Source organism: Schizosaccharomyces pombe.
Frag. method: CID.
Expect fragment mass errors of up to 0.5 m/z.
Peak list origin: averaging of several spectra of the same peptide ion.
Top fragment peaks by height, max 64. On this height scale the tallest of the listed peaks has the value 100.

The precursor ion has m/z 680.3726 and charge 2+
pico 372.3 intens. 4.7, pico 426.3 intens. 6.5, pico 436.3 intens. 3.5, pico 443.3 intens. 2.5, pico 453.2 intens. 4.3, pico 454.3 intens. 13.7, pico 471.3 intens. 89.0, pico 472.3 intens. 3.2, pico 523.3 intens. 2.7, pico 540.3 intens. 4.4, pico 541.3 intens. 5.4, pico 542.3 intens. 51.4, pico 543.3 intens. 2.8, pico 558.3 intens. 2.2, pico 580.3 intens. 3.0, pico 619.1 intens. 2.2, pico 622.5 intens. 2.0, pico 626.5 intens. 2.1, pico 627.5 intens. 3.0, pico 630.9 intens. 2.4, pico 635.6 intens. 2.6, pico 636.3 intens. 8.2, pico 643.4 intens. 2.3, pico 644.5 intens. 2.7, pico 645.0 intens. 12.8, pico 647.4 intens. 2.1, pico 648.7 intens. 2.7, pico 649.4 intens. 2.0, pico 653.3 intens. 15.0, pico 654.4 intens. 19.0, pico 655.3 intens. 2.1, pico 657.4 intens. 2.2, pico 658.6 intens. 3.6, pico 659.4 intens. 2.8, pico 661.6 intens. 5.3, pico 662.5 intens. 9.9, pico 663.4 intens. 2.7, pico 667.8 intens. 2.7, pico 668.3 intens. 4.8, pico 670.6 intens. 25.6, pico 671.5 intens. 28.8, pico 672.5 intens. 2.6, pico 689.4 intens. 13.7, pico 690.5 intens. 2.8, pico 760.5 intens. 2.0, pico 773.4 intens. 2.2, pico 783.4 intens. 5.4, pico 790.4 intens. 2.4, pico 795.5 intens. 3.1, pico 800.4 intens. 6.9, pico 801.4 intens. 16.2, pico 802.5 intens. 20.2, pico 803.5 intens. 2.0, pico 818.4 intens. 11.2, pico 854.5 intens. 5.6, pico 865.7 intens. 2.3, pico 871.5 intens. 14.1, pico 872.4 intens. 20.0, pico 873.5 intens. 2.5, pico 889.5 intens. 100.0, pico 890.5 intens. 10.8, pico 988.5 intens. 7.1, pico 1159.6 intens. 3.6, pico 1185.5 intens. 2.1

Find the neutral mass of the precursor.
That works out to 1358.731 Da: (m/z − 1.00728) × 2.

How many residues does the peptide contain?
A total of 13 residues.

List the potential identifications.
1. VTGNVSLFAPQAR | 99%

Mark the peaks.
542.3 [y5] | 689.4 [y6] | 802.5 [y7] | 889.5 [y8] | 988.5 [y9] | 1159.6 [y11] | 580.3 [y11^2] | 630.9 [y12^2] | 372.3 [b4] | 558.3 [b6] | 818.4 [b8] | 540.3 [b6-H2O] | 541.3 [b6-NH3] | 653.3 [b7-H2O] | 654.4 [b7-NH3] | 800.4 [b8-H2O] | 801.4 [b8-NH3] | 443.3 [a5] | 643.4 [a7] | 454.3 [b5-NH3 or y4-NH3] | 471.3 [y4 or b5] | 871.5 [b9-H2O or y8-H2O] | 872.4 [b9-NH3 or y8-NH3] | 543.3 [y5 13C] | 655.3 [b7-NH3 13C] | 690.5 [y6 13C] | 803.5 [y7 13C] | 890.5 [y8 13C]

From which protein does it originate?
Acetolactate synthase, mitochondrial (ilv1, P36620), residues 377 to 389.

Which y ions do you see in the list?
y5, y6, y7, y8, y9, y11 and y12.

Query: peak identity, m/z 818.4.
m/z 818.4: b8, the first 8 residues (VTGNVSLF), charge 1+.

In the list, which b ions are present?
b4, b6 and b8.